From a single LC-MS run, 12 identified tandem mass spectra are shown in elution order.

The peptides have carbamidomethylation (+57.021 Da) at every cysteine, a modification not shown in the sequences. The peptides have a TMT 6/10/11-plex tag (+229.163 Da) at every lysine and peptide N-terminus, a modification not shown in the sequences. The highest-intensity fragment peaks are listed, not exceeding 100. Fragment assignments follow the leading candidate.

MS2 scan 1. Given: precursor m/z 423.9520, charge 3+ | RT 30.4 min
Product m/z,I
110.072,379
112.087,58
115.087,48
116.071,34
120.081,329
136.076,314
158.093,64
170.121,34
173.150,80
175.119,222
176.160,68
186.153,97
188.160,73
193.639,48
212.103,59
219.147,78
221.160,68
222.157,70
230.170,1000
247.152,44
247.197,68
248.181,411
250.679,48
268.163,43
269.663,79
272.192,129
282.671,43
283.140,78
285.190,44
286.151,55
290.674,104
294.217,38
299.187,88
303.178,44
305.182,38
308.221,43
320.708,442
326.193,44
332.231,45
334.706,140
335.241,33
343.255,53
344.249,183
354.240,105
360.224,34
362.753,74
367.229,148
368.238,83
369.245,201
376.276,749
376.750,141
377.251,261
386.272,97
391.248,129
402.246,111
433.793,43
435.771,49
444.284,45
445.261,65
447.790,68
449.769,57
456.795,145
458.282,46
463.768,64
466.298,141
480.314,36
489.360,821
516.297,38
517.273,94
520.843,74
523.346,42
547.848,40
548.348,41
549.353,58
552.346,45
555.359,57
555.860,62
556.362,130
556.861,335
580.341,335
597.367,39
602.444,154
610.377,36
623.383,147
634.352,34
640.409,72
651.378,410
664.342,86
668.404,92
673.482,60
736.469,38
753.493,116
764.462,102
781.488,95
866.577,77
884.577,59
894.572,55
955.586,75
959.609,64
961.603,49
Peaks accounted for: y_1 +K (376.276); y_2 +L (489.360); y_3 +I (602.444); y_4 +A (673.482); y_6 +PN (884.577); b_1 +R (386.272); b_1++ (193.639); b_3 +PN (597.367); b_3++ (299.187); b_4 +A (668.404); b_4++ (334.706); b_5 +I (781.488); b_5++ (391.248); b_6 +L (894.572); b_6++ (447.790); b_2-NH3 (466.298); b_3-NH3 (580.341); b_3-NH3++ (290.674); b_4-NH3 (651.378); b_4-NH3++ (326.193); b_5-NH3 (764.462); a_4 (640.409); a_5 (753.493); a_6 (866.577); internal PNA (283.140); imm. R-NH3 (112.087); whole tag (230.170)
Sequence: RPNAILK (probable, 95%)
Precursor mass error: +0.6 ppm | Intensity explained: 42% | From protein: MAP kinase-activated protein kinase 2 (Mapkapk2, P49138)

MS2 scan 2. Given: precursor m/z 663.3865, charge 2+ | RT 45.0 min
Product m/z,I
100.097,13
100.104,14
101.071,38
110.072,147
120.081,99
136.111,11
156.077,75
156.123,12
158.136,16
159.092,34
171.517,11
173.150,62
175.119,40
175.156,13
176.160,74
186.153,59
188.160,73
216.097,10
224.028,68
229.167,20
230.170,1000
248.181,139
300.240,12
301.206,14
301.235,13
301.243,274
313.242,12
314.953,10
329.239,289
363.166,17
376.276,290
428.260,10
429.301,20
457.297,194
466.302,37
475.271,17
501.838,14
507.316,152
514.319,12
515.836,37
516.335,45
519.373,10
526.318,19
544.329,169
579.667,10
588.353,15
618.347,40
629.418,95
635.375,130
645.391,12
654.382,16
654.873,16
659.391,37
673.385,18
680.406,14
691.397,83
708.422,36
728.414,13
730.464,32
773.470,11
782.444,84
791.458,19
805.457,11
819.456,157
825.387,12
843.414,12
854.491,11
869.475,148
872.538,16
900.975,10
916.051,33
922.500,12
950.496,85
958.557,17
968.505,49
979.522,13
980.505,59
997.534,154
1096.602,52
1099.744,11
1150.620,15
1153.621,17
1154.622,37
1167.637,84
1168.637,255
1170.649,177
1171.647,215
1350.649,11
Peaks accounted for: y_1 +K (376.276); y_2 +M (507.316); y_3 +Q (635.375); y_4 +F (782.444); y_5 +S (869.475); y_6 +Q (997.534); b_1 +V (329.239); b_2 +Q (457.297); b_3 +S (544.329); b_4 +F (691.397); b_5 +Q (819.456); b_6 +M (950.496); y_3-NH3 (618.347); y_6-H2O (979.522); y_6-NH3 (980.505); b_3-H2O (526.318); b_4-H2O (673.385); a_1 (301.243); a_2 (429.301); a_3 (516.335); a_5 (791.458); a_6 (922.500); p-H2O++ (654.382); p-NH3++ (654.873); internal QS (216.097); internal QSF (363.166); imm. Q (101.071); imm. F (120.081); whole tag (230.170)
Sequence: VQSFQMK (secure, 99%)
Precursor mass error: +0.4 ppm | Intensity explained: 60% | From protein: Vacuolar protein sorting-associated protein 35 (Vps35, Q9EQH3)

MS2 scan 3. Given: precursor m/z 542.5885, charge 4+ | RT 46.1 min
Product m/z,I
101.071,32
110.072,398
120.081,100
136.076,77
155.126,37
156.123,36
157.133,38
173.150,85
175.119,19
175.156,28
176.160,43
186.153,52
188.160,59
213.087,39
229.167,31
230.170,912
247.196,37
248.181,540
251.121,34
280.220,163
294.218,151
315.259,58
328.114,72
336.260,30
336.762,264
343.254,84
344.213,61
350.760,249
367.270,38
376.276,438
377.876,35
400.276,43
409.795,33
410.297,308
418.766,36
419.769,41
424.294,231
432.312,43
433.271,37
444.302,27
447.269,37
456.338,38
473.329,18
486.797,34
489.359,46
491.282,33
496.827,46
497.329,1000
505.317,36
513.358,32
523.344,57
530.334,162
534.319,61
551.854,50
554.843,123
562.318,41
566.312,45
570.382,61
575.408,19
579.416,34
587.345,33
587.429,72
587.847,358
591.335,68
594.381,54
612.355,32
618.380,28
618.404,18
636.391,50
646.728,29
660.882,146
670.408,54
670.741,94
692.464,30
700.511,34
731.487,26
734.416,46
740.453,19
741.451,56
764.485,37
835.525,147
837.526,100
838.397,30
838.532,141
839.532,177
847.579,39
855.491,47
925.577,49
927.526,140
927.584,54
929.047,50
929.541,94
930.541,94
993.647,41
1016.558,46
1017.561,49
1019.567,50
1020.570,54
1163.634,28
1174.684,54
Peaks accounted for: y_1 +K (376.276); y_2++ +K (367.270); y_4 +PY (993.647); y_4++ (497.329); y_5++ +D (554.843); y_6++ +D (612.355); y_7++ +P (660.882); y_8++ +F (734.416); b_1 +K (587.429); b_1++ (294.218); b_2 +L (700.511); b_2++ (350.760); b_3 +F (847.579); b_3++ (424.294); b_5++ +PD (530.334); b_6 +D (1174.684); b_6++ (587.847); internal PDD (328.114); internal PYK (618.380); imm. F (120.081); imm. Y (136.076); whole tag (230.170)
Sequence: KLFPDDPYKK (secure, 99%)
Precursor mass error: +1.1 ppm | Intensity explained: 45% | From protein: Glutathione S-transferase omega-1 (Gsto1, O09131)

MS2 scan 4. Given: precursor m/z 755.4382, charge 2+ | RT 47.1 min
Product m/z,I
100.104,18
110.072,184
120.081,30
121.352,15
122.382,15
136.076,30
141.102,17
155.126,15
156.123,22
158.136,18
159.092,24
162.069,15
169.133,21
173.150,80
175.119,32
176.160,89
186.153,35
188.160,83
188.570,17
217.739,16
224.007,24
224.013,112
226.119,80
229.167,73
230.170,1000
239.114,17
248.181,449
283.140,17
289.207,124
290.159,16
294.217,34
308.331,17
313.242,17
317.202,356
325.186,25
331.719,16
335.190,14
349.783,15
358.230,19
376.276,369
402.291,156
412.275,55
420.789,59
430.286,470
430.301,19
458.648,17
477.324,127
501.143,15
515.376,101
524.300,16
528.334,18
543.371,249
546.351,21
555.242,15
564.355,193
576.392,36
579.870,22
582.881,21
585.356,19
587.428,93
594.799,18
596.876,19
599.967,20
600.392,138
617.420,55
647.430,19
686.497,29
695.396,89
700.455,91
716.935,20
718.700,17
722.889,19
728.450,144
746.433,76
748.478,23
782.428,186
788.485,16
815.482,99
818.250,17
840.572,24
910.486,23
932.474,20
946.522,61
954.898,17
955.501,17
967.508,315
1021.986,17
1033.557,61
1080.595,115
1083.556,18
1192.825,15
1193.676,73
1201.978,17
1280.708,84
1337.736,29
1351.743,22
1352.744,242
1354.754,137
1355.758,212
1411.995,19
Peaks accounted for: y_1 +K (376.276); y_2 +T (477.324); y_3 +S (564.355); y_4 +M (695.396); y_5 +S (782.428); y_6 +Q (910.486); y_7 +G (967.508); y_8 +L (1080.595); y_9 +L (1193.676); b_1 +S (317.202); b_2 +L (430.286); b_3 +L (543.371); b_4 +G (600.392); b_5 +Q (728.450); b_6 +S (815.482); b_7 +M (946.522); b_8 +S (1033.557); b_2-H2O (412.275); a_1 (289.207); a_2 (402.291); a_3 (515.376); a_5 (700.455); p-H2O++ (746.433); whole tag (230.170)
Sequence: SLLGQSMSTK (secure, 99%)
Precursor mass error: -1.3 ppm | Intensity explained: 59% | From protein: Trafficking protein particle complex subunit 9 (Trappc9, Q3U0M1)

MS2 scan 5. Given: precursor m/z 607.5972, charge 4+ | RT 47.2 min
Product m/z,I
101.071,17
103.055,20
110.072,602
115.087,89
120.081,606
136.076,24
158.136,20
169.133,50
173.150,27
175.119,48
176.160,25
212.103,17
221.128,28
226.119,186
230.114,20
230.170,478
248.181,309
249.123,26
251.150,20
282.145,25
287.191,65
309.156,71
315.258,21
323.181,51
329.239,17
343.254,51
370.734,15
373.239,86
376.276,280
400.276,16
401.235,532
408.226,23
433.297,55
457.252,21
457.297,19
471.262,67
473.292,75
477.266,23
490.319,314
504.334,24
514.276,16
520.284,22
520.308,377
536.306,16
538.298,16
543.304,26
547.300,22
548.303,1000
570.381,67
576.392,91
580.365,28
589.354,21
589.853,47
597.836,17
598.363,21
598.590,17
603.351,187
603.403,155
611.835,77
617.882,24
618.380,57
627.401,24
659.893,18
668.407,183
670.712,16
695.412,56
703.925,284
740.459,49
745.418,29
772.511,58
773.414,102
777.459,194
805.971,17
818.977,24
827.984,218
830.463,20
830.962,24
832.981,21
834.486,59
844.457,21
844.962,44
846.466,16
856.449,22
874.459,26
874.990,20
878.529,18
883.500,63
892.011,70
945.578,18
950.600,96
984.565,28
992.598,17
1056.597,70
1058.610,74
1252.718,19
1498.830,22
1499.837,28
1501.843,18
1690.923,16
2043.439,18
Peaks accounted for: y_1 +K (376.276); y_2 +N (490.319); y_3 +I (603.403); y_4 +H (740.459); y_4++ (370.734); y_6 +PL (950.600); y_8++ +QR (617.882); y_9++ +T (668.407); y_10++ +A (703.925); y_11++ +F (777.459); y_12++ +T (827.984); y_13++ +Q (892.011); b_1 +G (287.191); b_2 +N (401.235); b_3 +F (548.303); b_5 +PQ (773.414); b_6 +T (874.459); b_13++ (844.457); y_2-NH3 (473.292); y_9-NH3++ (659.893); y_10-NH3++ (695.412); y_12-H2O++ (818.977); y_13-NH3++ (883.500); b_6-H2O (856.449); a_2 (373.239); a_3 (520.308); a_5 (745.418); a_6 (846.466); internal QT-H2O (212.103); internal TF-CO (221.128); internal PQ (226.119); internal QT (230.114); internal TF (249.123); internal LH (251.150); internal ATQR (457.252); imm. Q (101.071); imm. H (110.072); imm. F (120.081); whole tag (230.170)
Sequence: GNFPQTFATQRPLHINK (secure, 99%)
Precursor mass error: +0.4 ppm | Intensity explained: 72% | From protein: Voltage-dependent L-type calcium channel subunit alpha-1C (Cacna1c, Q01815)

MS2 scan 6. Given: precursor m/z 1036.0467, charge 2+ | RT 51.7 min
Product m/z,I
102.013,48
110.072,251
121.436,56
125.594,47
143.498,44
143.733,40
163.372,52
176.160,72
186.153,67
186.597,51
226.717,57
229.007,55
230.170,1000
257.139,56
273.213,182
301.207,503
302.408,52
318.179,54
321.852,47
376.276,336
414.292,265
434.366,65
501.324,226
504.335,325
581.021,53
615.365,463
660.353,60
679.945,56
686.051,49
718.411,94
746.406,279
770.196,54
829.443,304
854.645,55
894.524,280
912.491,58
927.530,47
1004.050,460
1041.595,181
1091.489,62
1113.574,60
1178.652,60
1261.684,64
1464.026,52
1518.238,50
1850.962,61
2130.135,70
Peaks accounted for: y_1 +K (376.276); y_2 +Q (504.335); y_6 (894.524); y_7 +F (1041.595); y_8 +H (1178.652); b_1 +A (301.207); b_2 +L (414.292); b_3 +S (501.324); b_4 +N (615.365); b_5 +M (746.406); y_9-CH4SO (1261.684); b_6-CH4SO (829.443); b_8-CH4SO (1113.574); a_1 (273.213); a_5 (718.411); p-CH4SO++ (1004.050); imm. H (110.072); whole tag (230.170)
Sequence: ALSNMM[+15.9949]HFGGYIQK (secure, 98%)
Precursor mass error: -0.4 ppm | Intensity explained: 77% | From protein: Troponin T, cardiac muscle (Tnnt2, P50752)

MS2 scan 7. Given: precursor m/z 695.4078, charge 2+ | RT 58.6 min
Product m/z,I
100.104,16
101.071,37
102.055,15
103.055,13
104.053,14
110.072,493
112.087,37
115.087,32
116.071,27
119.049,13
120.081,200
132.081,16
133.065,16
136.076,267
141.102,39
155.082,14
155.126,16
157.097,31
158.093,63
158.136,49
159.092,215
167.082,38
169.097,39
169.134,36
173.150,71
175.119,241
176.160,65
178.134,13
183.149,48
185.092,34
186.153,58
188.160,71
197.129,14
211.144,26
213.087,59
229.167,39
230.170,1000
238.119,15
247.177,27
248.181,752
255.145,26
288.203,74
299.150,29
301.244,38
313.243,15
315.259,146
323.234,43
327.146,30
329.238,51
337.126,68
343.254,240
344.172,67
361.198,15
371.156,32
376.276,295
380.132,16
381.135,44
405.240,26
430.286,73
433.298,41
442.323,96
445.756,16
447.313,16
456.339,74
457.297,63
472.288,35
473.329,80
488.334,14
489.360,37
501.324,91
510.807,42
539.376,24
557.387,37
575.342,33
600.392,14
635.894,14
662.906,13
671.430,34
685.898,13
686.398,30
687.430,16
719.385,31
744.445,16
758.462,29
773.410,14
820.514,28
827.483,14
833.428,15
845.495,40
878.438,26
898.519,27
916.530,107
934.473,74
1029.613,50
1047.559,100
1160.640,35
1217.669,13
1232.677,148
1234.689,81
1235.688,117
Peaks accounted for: y_1 +R (175.119); y_2 +W (361.198); y_6 (719.385); y_7 +N (833.428); y_8 +T (934.473); y_9 +L (1047.559); b_1 +L (343.254); b_2 +L (456.339); b_3 +T (557.387); b_4 +N (671.430); b_5 +S (758.462); b_6 +S (845.495); b_7 +A (916.530); b_8 +L (1029.613); y_1-NH3 (158.093); y_2-NH3 (344.172); b_3-H2O (539.376); b_6-H2O (827.483); b_7-H2O (898.519); a_1 (315.259); p-H2O++ (686.398); imm. R-NH3 (112.087); imm. W (159.092); whole tag (230.170)
Sequence: LLTNSSALWR (secure, 99%)
Precursor mass error: +2.3 ppm | Intensity explained: 37% | From protein: Threonine--tRNA ligase, mitochondrial (Tars2, Q3UQ84)

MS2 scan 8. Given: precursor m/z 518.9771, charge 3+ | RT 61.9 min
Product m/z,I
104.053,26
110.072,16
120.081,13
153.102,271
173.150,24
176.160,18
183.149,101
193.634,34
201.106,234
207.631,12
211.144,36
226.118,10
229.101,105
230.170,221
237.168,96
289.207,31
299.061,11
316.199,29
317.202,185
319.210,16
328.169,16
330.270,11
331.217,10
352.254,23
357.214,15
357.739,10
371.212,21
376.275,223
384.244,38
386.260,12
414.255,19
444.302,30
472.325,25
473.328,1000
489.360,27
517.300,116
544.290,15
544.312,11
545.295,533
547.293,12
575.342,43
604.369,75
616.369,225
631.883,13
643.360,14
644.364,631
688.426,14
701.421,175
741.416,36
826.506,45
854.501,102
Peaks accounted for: y_1 +K (376.275); y_2 +P (473.328); y_2++ (237.168); y_3 +M (604.369); y_4 +P (701.421); b_1 +S (317.202); b_2 +P (414.255); b_3 +M (545.295); b_4 +V (644.364); b_5 +P (741.416); b_6 +L (854.501); a_1 (289.207); a_2 (386.260); a_3 (517.300); a_4 (616.369); a_6 (826.506); internal PL-CO (183.149); internal PM-CO (201.106); internal PL (211.144); internal PM (229.101); internal PMV (328.169); imm. M (104.053); whole tag (230.170)
Sequence: SPMVPLPMPK (secure, 99%)
Precursor mass error: +1.0 ppm | Intensity explained: 84% | From protein: Carnitine O-acetyltransferase (Crat, P47934)

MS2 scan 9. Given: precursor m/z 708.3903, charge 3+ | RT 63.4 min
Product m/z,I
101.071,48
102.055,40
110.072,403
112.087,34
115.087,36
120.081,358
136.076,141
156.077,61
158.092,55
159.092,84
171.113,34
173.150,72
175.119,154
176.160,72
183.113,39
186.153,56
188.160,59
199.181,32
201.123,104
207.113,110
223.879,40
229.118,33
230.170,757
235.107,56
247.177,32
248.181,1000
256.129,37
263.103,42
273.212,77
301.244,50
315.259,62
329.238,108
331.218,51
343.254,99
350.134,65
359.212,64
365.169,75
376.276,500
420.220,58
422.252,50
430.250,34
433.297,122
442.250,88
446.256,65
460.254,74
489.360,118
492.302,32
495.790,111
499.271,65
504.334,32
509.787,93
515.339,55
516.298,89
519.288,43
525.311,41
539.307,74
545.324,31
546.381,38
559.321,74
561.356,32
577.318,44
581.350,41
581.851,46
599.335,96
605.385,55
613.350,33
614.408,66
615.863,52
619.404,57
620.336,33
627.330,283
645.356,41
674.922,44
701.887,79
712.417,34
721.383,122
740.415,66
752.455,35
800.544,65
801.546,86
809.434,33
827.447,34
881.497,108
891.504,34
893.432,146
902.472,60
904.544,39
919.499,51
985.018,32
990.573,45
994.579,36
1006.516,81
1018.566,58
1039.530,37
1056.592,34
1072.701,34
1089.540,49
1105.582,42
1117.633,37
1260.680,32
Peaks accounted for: y_1 +R (175.119); y_4 +TSG (420.220); y_5 +V (519.288); y_6 +T (620.336); y_7 +T (721.383); y_9 +GD (893.432); y_10 +L (1006.516); y_11 +V (1105.582); b_5 (919.499); b_5++ (460.254); b_6 +V (1018.566); b_6++ (509.787); b_7 +V (1117.633); b_7++ (559.321); b_8++ +L (615.863); b_10++ +GD (701.887); y_1-NH3 (158.092); b_3-NH3 (645.356); b_5-NH3 (902.472); a_5 (891.504); a_6 (990.573); imm. E (102.055); imm. R-NH3 (112.087); imm. F (120.081); imm. W (159.092); whole tag (230.170)
Sequence: FREWAVVLGDTTVTSGR (secure, 99%)
Precursor mass error: +5.5 ppm | Intensity explained: 30% | From protein: SPRY domain-containing protein 4 (Spryd4, Q91WK1)

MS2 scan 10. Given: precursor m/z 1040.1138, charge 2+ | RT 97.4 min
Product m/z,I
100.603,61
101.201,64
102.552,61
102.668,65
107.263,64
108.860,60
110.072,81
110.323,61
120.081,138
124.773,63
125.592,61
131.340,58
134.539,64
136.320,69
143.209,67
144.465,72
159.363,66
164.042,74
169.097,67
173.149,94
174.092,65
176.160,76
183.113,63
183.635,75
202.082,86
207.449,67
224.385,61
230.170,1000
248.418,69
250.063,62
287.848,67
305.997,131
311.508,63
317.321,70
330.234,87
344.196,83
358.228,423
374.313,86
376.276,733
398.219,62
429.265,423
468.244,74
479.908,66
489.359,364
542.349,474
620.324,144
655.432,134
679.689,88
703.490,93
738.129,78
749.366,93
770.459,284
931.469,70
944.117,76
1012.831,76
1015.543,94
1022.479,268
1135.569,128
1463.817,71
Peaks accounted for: y_1 +K (376.276); y_2 +L (489.359); y_4 +TL (703.490); b_1 +Q (358.228); b_2 +A (429.265); b_3 +L (542.349); b_4 +I (655.432); b_5 +D (770.459); b_7 +MN (1015.543); a_1 (330.234); imm. F (120.081); whole tag (230.170)
Sequence: QALIDMNTLFTLLK (probable, 90%)
Precursor mass error: -4.1 ppm | Intensity explained: 53% | From protein: Iron-sulfur clusters transporter ABCB7, mitochondrial (Abcb7, Q61102)

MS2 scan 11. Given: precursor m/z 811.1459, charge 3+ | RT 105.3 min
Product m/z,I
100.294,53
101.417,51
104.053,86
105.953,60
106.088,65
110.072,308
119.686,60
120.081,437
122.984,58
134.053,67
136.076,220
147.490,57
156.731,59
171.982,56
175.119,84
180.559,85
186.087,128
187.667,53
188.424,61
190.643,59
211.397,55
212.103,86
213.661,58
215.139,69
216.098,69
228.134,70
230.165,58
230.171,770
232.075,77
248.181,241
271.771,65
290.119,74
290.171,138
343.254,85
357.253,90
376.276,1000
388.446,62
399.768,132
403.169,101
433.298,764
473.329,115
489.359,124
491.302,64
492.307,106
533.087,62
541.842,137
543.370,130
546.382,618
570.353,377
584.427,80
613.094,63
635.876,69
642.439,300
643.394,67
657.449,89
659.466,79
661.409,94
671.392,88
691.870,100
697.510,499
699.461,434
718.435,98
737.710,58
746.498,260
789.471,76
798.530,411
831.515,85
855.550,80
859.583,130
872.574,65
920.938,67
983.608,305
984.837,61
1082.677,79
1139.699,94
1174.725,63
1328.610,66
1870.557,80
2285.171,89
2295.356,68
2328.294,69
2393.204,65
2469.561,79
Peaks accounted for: y_1 +K (376.276); y_2 +G (433.298); y_3 +L (546.382); y_4 +I (659.466); y_5 +S (746.498); y_6 +I (859.583); b_1 +I (343.254); b_3 +TV (543.370); b_4 +V (642.439); b_5 +G (699.461); b_6 +V (798.530); b_7 +G (855.550); b_8 +Q (983.608); b_9 +V (1082.677); b_10 +G (1139.699); imm. M (104.053); whole tag (230.171)
Sequence: ITVVGVGQVGMACAISILGK (secure, 99%)
Precursor mass error: +2.1 ppm | Intensity explained: 46% | From protein: L-lactate dehydrogenase B chain (Ldhb, P16125)

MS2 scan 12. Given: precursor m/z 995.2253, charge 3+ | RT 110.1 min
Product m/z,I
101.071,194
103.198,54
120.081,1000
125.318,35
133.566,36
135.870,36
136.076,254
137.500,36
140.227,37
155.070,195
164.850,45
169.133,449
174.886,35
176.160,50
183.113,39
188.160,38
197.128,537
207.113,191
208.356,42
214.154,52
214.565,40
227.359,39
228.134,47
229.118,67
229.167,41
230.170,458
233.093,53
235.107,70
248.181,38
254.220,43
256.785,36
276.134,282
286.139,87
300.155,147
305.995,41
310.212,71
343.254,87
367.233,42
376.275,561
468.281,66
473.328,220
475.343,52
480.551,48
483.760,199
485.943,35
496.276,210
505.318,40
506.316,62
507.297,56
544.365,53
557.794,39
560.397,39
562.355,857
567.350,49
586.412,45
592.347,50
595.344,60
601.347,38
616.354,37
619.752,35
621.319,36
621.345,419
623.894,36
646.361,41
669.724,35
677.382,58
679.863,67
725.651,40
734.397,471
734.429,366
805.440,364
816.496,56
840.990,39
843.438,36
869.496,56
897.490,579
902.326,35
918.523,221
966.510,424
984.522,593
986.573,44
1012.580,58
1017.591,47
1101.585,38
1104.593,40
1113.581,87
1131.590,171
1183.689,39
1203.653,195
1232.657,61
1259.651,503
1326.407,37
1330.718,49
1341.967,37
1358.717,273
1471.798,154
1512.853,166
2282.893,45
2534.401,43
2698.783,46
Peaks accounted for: y_1 +K (376.275); y_2 +W (562.355); y_3 +D (677.382); y_4 +G (734.397); y_5 +A (805.440); y_6 +I (918.523); y_7 +V (1017.591); y_9 +GE (1203.653); y_12 +PVI (1512.853); b_1 +L (343.254); b_2 +Y (506.316); b_3 +D (621.345); b_4 +L (734.429); b_5 +Y (897.490); b_6 +S (984.522); b_7 +F (1131.590); b_8 +Q (1259.651); b_9 +V (1358.717); b_10 +I (1471.798); b_6-H2O (966.510); b_7-H2O (1113.581); a_5 (869.496); a_9 (1330.718); internal PV-CO (169.133); internal PV (197.128); internal SF-CO (207.113); internal QV (228.134); internal DL (229.118); internal SF (235.107); internal FQ (276.134); internal GEV (286.139); internal IGE (300.155); internal VIP (310.212); internal PVIG (367.233); internal PVIGE (496.276); internal PVIGEV (595.344); imm. Q (101.071); imm. F (120.081); imm. Y (136.076); whole tag (230.170)
Sequence: LYDLYSFQVIPVIGEVIAGDWK (secure, 99%)
Precursor mass error: +1.0 ppm | Intensity explained: 78% | From protein: 2-methoxy-6-polyprenyl-1,4-benzoquinol methylase, mitochondrial (Coq5, Q9CXI0)

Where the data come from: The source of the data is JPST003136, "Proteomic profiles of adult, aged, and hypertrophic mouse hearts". Material from Mus musculus was analysed. The sample: strain: C57BL/6J; material: heart left ventricle. The digesting enzyme was trypsin. MS instrument: Q Exactive | fragmentation: HCD.